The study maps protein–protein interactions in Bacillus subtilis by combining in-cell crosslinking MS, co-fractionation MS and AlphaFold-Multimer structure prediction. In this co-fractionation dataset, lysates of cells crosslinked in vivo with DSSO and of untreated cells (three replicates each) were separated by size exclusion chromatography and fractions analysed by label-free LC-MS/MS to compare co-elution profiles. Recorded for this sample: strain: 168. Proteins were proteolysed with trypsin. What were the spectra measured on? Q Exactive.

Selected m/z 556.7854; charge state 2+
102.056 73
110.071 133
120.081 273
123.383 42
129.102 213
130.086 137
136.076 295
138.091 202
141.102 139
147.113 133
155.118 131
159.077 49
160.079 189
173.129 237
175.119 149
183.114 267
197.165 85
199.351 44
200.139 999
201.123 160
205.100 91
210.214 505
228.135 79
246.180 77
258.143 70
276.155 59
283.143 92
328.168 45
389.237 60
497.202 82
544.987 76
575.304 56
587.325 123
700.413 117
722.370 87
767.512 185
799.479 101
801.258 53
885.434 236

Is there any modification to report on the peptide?
Modifications to report: none.

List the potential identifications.
  NIYFADIEK | 99%

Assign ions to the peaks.
a2 = 200.139 | Y immonium = 136.076 | F immonium = 120.081 | y7 = 885.434 | y1-H2O = 129.102 | y1-NH3 = 130.086 | y1 = 147.113 | y6 = 722.370 | internal-YFAD = 497.202 | b2 = 228.135 | E immonium = 102.056 | y2-H2O = 258.143 | y3 = 389.237 | y2 = 276.155 | y5 = 575.304

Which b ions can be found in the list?
b2.

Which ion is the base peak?
m/z 200.139 is identified as a2, representing the first 2 residues (NI), charge 1+, minus CO.